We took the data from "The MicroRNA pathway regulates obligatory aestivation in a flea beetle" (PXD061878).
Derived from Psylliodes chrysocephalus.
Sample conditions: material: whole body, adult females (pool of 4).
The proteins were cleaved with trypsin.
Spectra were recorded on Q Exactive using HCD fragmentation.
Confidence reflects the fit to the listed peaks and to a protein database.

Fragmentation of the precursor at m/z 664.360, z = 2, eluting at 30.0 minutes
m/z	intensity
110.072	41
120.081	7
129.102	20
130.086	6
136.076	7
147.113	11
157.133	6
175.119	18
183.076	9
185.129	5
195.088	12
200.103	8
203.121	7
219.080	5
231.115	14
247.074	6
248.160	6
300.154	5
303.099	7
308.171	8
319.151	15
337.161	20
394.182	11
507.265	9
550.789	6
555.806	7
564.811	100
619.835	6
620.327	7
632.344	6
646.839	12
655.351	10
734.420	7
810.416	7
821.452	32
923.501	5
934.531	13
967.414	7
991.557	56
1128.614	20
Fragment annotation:
175.119: y1
734.420: y6
821.452: y7
934.531: y8
991.557: y9
1128.614: y10
564.811: y10(2+)
200.103: b2
337.161: b3
394.182: b4
507.265: b5
555.806: y10-18(2+)
619.835: y11-18(2+)
620.327: y11-17(2+)
183.076: b2-17
319.151: b3-18
655.351: p-18(2+)
195.088: internal HG
308.171: internal HGI
110.072: H immonium
120.081: F immonium
Candidate peptides: {"AQHGISAFVIER": "99%"}
Modifications: none | Calculated monoisotopic mass: 1326.7044 Da | Bond coverage: 6 of 11 | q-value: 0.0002 | Precursor neutral mass: 1326.705 Da | Residues whose order the peaks leave open: A1-Q2, A7-E11